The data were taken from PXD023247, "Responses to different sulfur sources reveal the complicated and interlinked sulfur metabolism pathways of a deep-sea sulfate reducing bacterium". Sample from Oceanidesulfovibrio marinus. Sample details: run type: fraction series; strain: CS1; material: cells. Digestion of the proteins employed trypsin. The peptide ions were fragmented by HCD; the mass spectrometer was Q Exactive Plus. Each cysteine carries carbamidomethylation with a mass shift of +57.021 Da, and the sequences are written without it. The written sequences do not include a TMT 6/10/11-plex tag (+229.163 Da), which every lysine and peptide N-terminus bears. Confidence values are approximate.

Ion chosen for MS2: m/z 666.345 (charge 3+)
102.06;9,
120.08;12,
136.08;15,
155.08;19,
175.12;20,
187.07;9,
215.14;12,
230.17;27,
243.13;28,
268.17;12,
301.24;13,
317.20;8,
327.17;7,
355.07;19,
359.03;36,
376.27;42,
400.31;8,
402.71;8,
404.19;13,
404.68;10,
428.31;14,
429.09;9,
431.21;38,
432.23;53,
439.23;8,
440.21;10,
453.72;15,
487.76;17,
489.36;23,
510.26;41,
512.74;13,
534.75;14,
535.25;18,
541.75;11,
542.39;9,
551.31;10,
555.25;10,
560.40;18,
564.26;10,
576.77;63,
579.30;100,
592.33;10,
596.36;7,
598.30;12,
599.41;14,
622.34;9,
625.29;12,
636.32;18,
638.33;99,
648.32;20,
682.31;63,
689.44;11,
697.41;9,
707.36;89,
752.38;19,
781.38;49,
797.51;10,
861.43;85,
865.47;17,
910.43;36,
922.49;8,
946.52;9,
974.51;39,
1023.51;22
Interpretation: ASGFDPGLLEVGDAYTR [low] / ASGFDPGLIEVGDAYTR [low]
These differ only by I and L, which have the same mass.
Precursor neutral mass: 1996.013 Da
Peaks accounted for under the best match:
102.06	immonium E
120.08	immonium F
136.08	immonium Y
175.12	y1
230.17	whole tag
268.17	int(PGL)
439.23	y3
510.26	y4
592.33	b4
625.29	y5
682.31	y6
707.36	b5
781.38	y7
861.43	b7
910.43	y8
946.52	a8
974.51	b8
1023.51	y9